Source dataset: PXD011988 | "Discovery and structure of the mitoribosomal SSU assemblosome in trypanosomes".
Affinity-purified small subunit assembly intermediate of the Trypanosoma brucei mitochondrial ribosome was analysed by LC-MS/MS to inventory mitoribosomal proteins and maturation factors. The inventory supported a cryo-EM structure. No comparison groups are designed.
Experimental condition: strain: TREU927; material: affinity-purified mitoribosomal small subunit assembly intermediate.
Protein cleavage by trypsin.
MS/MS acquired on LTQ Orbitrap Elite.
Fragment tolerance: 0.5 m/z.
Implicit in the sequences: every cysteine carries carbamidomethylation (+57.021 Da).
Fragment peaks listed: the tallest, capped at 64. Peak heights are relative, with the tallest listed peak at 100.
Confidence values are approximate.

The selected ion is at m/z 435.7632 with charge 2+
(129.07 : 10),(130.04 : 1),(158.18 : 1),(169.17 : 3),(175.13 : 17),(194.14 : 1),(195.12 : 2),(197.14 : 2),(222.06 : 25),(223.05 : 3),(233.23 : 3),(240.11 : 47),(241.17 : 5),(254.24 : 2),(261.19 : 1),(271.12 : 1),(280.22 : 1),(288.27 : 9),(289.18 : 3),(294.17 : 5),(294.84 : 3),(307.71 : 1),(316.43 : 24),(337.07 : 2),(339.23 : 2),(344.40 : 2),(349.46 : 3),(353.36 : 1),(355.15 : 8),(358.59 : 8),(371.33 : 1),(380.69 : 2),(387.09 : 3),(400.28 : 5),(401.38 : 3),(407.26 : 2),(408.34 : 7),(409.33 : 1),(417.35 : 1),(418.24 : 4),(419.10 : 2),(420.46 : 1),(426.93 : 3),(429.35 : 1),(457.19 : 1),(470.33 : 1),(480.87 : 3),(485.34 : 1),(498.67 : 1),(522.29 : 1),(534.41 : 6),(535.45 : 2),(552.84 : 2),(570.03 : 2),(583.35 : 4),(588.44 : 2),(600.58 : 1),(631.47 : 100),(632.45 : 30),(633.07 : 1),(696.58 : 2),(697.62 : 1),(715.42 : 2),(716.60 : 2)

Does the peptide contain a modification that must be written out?
Yes. Mods: cyclisation to pyroglutamate on the N-terminus.

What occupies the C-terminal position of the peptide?
R (arginine).

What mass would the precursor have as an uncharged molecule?
The neutral mass is 869.512 Da, from (m/z − 1.00728) × 2.

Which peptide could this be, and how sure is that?
[Gln->pyro-Glu]-QKPVFLR
Reliability: secure
Also possible: none in contention

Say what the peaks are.
y(1)+ 175.13; y(2)+ 288.27; y(4)+ 534.41; y(5)+ 631.47; y(5)++ 316.43; b(2)+ 240.11; b(5)+ 583.35; b(2)-H2O+ 222.06; a(4)+ 408.34; parent-H2O++ 426.93; y(4)+ M+1 535.45; y(5)+ M+1 632.45

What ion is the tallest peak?
mz=631.47; ion=y(5)+; description=the last 5 residues (PVFLR), charge 1+